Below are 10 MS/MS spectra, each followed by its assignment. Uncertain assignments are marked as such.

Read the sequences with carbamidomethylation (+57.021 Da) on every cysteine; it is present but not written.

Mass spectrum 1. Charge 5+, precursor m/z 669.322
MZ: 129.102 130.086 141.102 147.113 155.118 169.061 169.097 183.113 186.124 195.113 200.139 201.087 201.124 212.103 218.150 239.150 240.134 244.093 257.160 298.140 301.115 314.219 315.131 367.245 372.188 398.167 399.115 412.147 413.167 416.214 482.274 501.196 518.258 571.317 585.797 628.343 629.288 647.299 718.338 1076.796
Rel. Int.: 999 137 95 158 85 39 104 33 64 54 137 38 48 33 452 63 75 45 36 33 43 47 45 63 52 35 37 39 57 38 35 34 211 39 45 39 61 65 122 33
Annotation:
y1	147.113
y2	218.150
y6	518.258
y7	647.299
y8	718.338
b2	186.124
b3	314.219
b6	571.317
b7	628.343
b12(2+)	585.797
y1-18	129.102
y1-17	130.086
y2-18	200.139
y2-17	201.124
y4-18	372.188
y7-18	629.288
b2-17	169.097
b4-18	367.245
b5-18	482.274
internal-AE	201.087
internal-NP	212.103
internal-DQ	244.093
internal-QK	257.160
internal-PAE	298.140
internal-EGN	301.115
internal-DQA	315.131
internal-PAEN(deam)	413.167
internal-DAKT	416.214
Leading candidate: KGKADAGKEGNNPAEN(deam)GDAKTDQAQKAEGAGDAK
Certainty: 65%
Alternatives: KGKADAGKEGNNPAENGDAKTDQ(deam)AQKAEGAGDAK, probability 10%; KGKADAGKEGNNPAENGDAKTDQAQ(deam)KAEGAGDAK, probability 10%; none of these, probability 15%

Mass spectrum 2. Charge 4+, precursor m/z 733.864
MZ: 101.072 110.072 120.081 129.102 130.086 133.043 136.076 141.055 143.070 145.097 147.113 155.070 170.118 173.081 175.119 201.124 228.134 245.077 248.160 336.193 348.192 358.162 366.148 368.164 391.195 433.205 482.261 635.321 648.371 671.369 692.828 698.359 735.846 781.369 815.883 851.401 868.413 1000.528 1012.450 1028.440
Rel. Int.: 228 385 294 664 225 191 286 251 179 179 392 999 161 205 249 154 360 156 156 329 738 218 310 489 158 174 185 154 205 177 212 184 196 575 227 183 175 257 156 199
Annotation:
y1	147.113
y2	248.160
y4	482.261
y7	781.369
y7(2+)	391.195
y8	868.413
y9	1028.440
b2	228.134
y1-18	129.102
y1-17	130.086
immonium Q	101.072
immonium H	110.072
immonium C(cam)	133.043
immonium Y	136.076
Leading candidate: VQELGHGCAALVTKAGALQCSPSDAYTK
Certainty: 90%
Alternatives: n/a
Calculated mass: 2931.4219 Da; Order not shown by the fragments: V1-Q2, E3-Q19, P22-D24, A25-Y26

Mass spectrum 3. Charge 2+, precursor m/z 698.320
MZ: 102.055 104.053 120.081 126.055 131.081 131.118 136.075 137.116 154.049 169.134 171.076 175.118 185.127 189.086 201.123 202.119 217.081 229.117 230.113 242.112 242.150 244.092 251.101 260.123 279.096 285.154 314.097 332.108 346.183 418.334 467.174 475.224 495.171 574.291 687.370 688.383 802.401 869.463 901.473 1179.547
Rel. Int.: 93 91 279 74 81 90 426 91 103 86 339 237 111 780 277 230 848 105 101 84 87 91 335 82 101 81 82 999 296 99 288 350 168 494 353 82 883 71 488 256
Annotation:
y1	175.118
y3	346.183
y4	475.224
y5	574.291
y6	687.370
y7	802.401
y8	901.473
y10	1179.547
b2	217.081
b3	332.108
b4	495.171
b3-18	314.097
a2	189.086
a4	467.174
internal-DI-28	201.123
internal-DI	229.117
internal-DY-28	251.101
internal-DY	279.096
immonium E	102.055
immonium Y	136.075
Leading candidate: SEDYVDIVQ(deam)GNR
Certainty: 95%
Alternatives: n/a
Calculated mass: 1394.6314 Da; Order not shown by the fragments: S1-E2, G10-N11

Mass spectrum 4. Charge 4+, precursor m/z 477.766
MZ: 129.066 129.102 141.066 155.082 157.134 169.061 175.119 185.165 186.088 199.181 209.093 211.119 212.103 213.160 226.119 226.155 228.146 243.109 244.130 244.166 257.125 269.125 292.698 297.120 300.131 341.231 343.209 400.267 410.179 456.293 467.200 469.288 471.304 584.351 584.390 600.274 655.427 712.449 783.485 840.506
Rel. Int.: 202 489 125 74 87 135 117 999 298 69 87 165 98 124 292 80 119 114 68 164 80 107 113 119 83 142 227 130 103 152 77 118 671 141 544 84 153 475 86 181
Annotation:
y2	244.166
y3	400.267
y4	471.304
y5	584.390
y5(2+)	292.698
y6	655.427
y7	712.449
y8	783.485
y9	840.506
b2	213.160
y1-18	129.102
y2-18	226.155
a2	185.165
internal-GA	129.066
internal-GQ	186.088
internal-AR	228.146
internal-GQG	243.109
internal-DK	244.130
internal-AGQ	257.125
internal-LAR	341.231
Leading candidate: VIDKGAGGGGAGQGAGALARPK
Certainty: 90%
Alternatives: n/a
Calculated mass: 1907.0337 Da; Order not shown by the fragments: V1-I2, D3-Q13, P21-K22

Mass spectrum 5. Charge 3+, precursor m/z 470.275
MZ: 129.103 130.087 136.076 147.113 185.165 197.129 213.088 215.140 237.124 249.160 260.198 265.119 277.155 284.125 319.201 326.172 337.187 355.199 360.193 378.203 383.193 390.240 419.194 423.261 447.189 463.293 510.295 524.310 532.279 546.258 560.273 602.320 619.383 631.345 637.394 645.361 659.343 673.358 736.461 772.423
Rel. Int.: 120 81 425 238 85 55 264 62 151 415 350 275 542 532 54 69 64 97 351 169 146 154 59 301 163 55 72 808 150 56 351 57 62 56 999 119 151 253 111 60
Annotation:
y1	147.113
y2	260.198
y3	423.261
y4	524.310
y5	637.394
y5(2+)	319.201
y6	736.461
y9(2+)	510.295
b2	277.155
b3	390.240
b5	602.320
b6	673.358
b7	772.423
y1-18	129.103
y1-17	130.087
y5-18	619.383
a2	249.160
a6	645.361
internal-IT-18	197.129
internal-PD	213.088
internal-IT	215.140
internal-TY-28	237.124
internal-TY	265.119
internal-PDA	284.125
internal-IPD	326.172
internal-ITY-18	360.193
internal-ITY	378.203
internal-PDAV	383.193
immonium Y	136.076
Leading candidate: YLIPDAVITYIK
Certainty: 99%
Alternatives: n/a
Calculated mass: 1407.8014 Da; Order not shown by the fragments: Y1-L2, P4-D5

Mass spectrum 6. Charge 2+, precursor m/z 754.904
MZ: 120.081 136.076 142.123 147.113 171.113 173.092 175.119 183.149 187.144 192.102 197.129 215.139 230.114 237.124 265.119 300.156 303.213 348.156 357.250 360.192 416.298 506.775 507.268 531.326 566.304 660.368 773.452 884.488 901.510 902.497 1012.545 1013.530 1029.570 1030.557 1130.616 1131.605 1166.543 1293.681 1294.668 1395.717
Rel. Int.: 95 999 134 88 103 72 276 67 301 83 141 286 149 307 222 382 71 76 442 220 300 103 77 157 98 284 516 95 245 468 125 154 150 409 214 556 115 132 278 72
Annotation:
y1	175.119
y2	303.213
y3	416.298
y4	531.326
y5	660.368
y6	773.452
y7	902.497
y8	1030.557
y9	1131.605
y9(2+)	566.304
y10	1294.668
y11	1395.717
b2	215.139
y7-18	884.488
y8-18	1012.545
y8-17	1013.530
y8-18(2+)	506.775
y8-17(2+)	507.268
b2-18	197.129
b3-18	360.192
a2	187.144
internal-TQ	230.114
internal-TY-28	237.124
internal-TY	265.119
immonium Y	136.076
Leading candidate: LTYTQQ(deam)LEDLKR
Certainty: 60%
Alternatives: LTYTQ(deam)QLEDLKR, probability 35%

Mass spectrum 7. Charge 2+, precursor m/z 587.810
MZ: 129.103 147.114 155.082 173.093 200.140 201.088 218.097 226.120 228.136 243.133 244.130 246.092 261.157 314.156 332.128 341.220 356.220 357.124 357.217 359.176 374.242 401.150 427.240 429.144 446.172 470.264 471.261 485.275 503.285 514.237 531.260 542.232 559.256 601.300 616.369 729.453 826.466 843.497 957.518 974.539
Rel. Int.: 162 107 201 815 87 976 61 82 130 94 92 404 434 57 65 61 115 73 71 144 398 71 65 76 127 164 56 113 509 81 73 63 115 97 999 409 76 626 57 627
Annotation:
y1	147.114
y2	261.157
y3	374.242
y4	503.285
y5	616.369
y6	729.453
y7	843.497
y8	974.539
b2	201.088
b3	332.128
b4	446.172
b5	559.256
y1-18	129.103
y2-17	244.130
y3-17	357.217
y4-18	485.275
y7-17	826.466
y8-17	957.518
b4-17	429.144
b5-17	542.232
a2	173.093
a5	531.260
internal-NI-28	200.140
internal-MN-28	218.097
internal-NI	228.136
internal-MN	246.092
internal-NIL	341.220
internal-ILE	356.220
internal-MNI	359.176
internal-NILE	470.264
Leading candidate: AEMNILEINK
Certainty: 99%
Alternatives: n/a
Calculated mass: 1173.6064 Da; Order not shown by the fragments: A1-E2

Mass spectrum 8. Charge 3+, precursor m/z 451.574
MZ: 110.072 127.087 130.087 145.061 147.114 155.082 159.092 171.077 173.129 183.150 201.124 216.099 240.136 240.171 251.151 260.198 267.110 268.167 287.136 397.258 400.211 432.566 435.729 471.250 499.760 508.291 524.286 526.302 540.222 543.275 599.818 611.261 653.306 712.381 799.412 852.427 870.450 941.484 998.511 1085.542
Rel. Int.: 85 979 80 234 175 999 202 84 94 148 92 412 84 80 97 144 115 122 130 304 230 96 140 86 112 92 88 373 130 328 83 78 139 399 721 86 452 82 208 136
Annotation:
y1	147.114
y2	260.198
y3	397.258
y4	526.302
y5	712.381
y6	799.412
y6(2+)	400.211
y7	870.450
y7(2+)	435.729
y8	941.484
y8(2+)	471.250
y9	998.511
y9(2+)	499.760
y10	1085.542
y10(2+)	543.275
y11(2+)	599.818
y12(3+)	432.566
b2	155.082
b3	268.167
y1-17	130.087
y4-18	508.291
a2	127.087
a3	240.171
internal-SG	145.061
internal-LS-28	173.129
internal-LS	201.124
internal-SGA	216.099
internal-HI	251.151
internal-EH	267.110
internal-SGAA	287.136
internal-SWEH	540.222
immonium H	110.072
immonium W	159.092
Leading candidate: GPLSGAASWEHIK
Certainty: 99%
Alternatives: n/a
Calculated mass: 1351.6884 Da; Order not shown by the fragments: none

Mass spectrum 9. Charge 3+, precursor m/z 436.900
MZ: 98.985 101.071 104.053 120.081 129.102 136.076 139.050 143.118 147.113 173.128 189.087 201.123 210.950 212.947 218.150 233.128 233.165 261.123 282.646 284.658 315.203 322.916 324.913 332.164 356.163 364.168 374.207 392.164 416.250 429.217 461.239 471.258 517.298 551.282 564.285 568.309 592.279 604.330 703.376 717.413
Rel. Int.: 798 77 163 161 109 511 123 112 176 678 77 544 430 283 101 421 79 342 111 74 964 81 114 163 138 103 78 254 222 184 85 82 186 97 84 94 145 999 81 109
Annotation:
y1	147.113
y2	218.150
y3	315.203
y4	416.250
y5	517.298
y6	604.330
y7	717.413
b2	201.123
b3	332.164
b4	429.217
b5	592.279
y1-18	129.102
a2	173.128
a5	564.285
internal-ST	189.087
internal-PY-28	233.128
internal-PY	261.123
internal-PYI	374.207
internal-MPY	392.164
internal-PYIS	461.239
immonium M	104.053
immonium Y	136.076
Leading candidate: TVMPYISTTPAK
Certainty: 99%
Alternatives: n/a
Calculated mass: 1307.6795 Da; Order not shown by the fragments: T1-V2

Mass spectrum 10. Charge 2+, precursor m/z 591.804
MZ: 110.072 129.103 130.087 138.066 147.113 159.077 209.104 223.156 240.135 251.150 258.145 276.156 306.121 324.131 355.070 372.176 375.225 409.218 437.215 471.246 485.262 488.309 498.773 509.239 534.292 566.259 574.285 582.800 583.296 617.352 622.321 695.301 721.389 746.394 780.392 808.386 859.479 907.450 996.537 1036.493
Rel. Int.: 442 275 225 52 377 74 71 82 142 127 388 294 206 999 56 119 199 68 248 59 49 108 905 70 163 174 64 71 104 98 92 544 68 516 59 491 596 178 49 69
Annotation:
y1	147.113
y2	276.156
y3	375.225
y4	488.309
y5	617.352
y6	746.394
y7	859.479
y8	996.537
y8(2+)	498.773
y9(2+)	534.292
b3	324.131
b4	437.215
b5	566.259
b6	695.301
b7	808.386
b8	907.450
b9	1036.493
y1-18	129.103
y1-17	130.087
y2-18	258.145
b3-18	306.121
a2	159.077
a4	409.218
a7	780.392
precursor-18(2+)	582.800
precursor-17(2+)	583.296
internal-AH	209.104
internal-HI-28	223.156
internal-HI	251.150
internal-IQ(deam)E	372.176
internal-Q(deam)EIV	471.246
internal-IQ(deam)EI	485.262
internal-HIQ(deam)E	509.239
immonium H	110.072
Leading candidate: DAHIQ(deam)EIVEK
Certainty: 99%
Alternatives: n/a
Calculated mass: 1181.5928 Da; Order not shown by the fragments: none

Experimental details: Source organism: Homo sapiens. Proteins were cut into peptides with trypsin. Ion dissociation was performed by HCD.